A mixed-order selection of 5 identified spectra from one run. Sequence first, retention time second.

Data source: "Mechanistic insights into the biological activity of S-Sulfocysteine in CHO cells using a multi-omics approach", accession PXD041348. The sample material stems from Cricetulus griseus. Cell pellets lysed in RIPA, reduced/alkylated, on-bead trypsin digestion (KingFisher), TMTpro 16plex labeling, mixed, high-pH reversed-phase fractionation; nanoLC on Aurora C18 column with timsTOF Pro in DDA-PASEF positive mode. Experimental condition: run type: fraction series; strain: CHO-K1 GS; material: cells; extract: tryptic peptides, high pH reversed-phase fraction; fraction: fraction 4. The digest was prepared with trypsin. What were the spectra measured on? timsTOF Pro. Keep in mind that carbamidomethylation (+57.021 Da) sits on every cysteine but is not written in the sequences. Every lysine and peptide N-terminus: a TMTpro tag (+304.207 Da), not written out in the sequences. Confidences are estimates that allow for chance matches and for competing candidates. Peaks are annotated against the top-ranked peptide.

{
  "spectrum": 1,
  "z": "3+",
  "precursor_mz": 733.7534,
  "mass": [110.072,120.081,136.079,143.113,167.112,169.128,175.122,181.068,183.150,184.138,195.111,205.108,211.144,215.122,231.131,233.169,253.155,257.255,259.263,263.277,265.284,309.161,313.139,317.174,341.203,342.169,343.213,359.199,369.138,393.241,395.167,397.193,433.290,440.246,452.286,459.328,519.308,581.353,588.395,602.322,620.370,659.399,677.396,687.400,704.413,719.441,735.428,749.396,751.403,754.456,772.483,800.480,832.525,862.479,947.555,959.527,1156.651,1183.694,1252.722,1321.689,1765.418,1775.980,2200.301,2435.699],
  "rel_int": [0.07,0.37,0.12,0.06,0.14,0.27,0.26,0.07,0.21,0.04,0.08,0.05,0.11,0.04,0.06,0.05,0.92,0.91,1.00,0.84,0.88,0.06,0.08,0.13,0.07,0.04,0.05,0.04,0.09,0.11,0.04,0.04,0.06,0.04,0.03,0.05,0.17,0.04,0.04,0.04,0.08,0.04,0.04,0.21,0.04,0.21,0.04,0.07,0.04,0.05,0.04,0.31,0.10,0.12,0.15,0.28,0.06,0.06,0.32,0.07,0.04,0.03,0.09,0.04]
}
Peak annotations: y1 +R = 175.122; y3 +PS = 359.199; y6 +SGV = 602.322; y7 +F = 749.396; y8 +L = 862.479; y9 +P = 959.527; y12 +PPV = 1252.722; b2 +VD = 519.308; b4 +PA = 687.400; b5 +L = 800.480; b6 +F = 947.555; F immonium = 120.081
Best candidate: VDPALFPPVPLFSGVPSR
Probability: 99%
Next best: none in contention
Eluted at 169.8 min

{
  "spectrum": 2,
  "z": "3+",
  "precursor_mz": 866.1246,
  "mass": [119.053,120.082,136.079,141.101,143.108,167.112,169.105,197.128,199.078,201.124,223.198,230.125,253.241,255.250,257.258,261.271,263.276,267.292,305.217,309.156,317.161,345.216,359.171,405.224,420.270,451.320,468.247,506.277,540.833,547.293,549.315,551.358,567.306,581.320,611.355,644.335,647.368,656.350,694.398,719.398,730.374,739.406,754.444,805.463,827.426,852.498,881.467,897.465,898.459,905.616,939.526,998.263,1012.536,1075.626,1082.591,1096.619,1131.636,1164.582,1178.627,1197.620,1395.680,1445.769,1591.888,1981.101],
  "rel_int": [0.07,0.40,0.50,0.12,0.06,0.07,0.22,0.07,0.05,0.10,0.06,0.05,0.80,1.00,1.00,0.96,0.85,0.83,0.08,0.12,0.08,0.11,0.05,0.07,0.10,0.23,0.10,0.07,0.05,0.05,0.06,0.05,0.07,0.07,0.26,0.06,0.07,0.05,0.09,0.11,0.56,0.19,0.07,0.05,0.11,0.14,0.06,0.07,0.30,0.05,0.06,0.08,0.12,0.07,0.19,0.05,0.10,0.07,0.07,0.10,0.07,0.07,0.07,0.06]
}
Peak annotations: y1 +K = 451.320; y2 +C = 611.355; y3 +Q = 739.406; y4 +L = 852.498; y5 +S = 939.526; b2 +DF = 567.306; b3 +Y = 730.374; b4 +P = 827.426; b5 +A = 898.459; b7 +IA = 1082.591; b8 +D = 1197.620; internal-PAIAD = 468.247; F immonium = 120.082; intact tag = 305.217
Best candidate: DFYPAIADLFAESLQCK
Probability: 99%
Next best: none in contention
Eluted at 172.5 min

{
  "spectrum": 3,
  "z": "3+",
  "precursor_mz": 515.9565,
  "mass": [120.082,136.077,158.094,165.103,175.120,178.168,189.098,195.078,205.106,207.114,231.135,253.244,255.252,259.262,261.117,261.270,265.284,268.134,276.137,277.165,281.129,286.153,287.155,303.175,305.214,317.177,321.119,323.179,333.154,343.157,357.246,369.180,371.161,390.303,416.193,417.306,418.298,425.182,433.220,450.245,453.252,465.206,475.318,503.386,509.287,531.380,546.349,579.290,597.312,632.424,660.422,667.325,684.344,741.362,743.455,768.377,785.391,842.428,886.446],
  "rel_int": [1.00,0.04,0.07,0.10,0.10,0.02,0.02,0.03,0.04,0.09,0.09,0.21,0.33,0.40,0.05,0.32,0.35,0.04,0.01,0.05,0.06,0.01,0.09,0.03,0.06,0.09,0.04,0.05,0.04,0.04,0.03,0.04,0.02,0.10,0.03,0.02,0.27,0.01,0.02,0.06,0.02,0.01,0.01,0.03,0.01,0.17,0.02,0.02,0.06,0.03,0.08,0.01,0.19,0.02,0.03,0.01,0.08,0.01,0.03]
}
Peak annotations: y1 +R = 175.120; y2 +Q = 303.175; y3 +F = 450.245; y4 +F = 597.312; y5 +S = 684.344; y6 +T = 785.391; y7 +T = 886.446; b1 +I = 418.298; b2 +L = 531.380; b3 +E = 660.422; y1-NH3 = 158.094; y2-NH3 = 286.153; y3-NH3 = 433.220; b4-H2O = 743.455; a1 = 390.303; a2 = 503.386; a3 = 632.424; F immonium = 120.082; intact tag = 305.214
Best candidate: ILETTSFFQR
Probability: 99%
Next best: none in contention
Eluted at 129.6 min

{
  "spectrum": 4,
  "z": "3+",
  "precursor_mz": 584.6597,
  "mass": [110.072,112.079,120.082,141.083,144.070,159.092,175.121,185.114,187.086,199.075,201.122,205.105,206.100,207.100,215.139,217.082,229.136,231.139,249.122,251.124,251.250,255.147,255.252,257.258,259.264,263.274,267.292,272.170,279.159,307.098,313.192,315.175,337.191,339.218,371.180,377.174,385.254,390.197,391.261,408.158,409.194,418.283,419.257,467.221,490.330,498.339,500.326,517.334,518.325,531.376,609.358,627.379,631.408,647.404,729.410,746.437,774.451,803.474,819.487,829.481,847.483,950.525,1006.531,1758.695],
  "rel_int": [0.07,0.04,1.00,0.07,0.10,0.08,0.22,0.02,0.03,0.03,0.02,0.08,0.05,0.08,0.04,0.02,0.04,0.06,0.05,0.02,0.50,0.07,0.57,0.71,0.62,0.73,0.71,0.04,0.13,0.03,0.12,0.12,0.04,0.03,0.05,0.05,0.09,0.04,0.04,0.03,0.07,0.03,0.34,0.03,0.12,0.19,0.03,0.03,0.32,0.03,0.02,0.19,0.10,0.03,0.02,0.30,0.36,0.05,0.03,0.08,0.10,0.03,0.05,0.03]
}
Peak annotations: y1 +R = 175.121; y2 +P = 272.170; y3 +L = 385.254; y4 +L = 498.339; y5 +E = 627.379; y6 +F = 774.451; y8 +TM = 1006.531; b1 +N = 419.257; b2 +V = 518.325; b3 +L = 631.408; b4 +D = 746.437; b5 +T = 847.483; y2-NH3 = 255.147; b4-NH3 = 729.410; b5-H2O = 829.481; a1 = 391.261; a2 = 490.330; a5 = 819.487; internal-MFE = 408.158; F immonium = 120.082
Best candidate: NVLDTMFELLPR
Probability: 99%
Next best: none in contention
Eluted at 172.5 min

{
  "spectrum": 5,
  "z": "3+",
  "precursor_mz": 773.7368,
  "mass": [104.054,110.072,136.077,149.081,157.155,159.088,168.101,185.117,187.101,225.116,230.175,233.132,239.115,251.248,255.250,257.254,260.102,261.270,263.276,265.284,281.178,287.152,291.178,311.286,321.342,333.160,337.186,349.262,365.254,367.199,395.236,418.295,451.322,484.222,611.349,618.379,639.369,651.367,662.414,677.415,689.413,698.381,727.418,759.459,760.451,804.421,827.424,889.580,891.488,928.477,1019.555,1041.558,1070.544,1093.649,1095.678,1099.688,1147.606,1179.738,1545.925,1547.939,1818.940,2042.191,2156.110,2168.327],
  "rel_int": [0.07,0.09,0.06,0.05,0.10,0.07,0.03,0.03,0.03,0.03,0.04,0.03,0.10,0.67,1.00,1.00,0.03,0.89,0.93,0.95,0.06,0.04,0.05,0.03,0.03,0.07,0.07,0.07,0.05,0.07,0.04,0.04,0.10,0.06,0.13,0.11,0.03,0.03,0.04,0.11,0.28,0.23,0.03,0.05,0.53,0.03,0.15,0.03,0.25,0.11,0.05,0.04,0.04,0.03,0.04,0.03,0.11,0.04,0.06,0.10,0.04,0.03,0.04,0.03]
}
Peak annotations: y1 +K = 451.322; y2 +C = 611.349; y3 +S = 698.381; y4 +E = 827.424; y5 +T = 928.477; y6 +L = 1041.558; b3 +EIA = 618.379; b4 +A = 689.413; b5 +A = 760.451; b6 +M = 891.488; b7 +Q = 1019.555; b8 +Q = 1147.606; M immonium = 104.054
Best candidate: EIAAAMQQMLTESCK
Probability: 98%
Next best: none in contention
Eluted at 150.3 min